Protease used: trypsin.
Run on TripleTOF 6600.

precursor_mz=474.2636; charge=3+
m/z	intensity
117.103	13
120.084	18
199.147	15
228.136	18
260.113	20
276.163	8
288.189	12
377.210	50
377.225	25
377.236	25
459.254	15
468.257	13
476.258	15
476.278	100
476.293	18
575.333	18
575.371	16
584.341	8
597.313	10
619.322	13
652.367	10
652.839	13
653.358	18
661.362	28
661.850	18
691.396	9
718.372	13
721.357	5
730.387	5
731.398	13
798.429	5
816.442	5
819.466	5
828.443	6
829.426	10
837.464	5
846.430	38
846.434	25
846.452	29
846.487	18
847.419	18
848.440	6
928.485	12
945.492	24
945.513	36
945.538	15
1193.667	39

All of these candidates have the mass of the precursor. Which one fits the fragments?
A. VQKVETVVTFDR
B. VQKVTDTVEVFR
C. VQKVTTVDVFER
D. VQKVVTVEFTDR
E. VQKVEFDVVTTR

Option E, VQKVEFDVVTTR. For the b and y ions, the match counts are 4 for A, 3 for B, 3 for C, 3 for D and 10 for E.

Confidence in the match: 0.99
Peak identities:
- b(2), 228.136
- y(2), 276.163
- y(3), 377.210
- y(4)-NH3, 459.254
- parent-H2O 3+, 468.257
- y(4), 476.278
- b(5), 584.341
- y(11)-NH3 2+, 652.839
- y(11) 2+, 661.362
- b(6), 731.398
- b(7), 846.434
- b(8)-NH3, 928.485
- b(8), 945.513
- y(10), 1193.667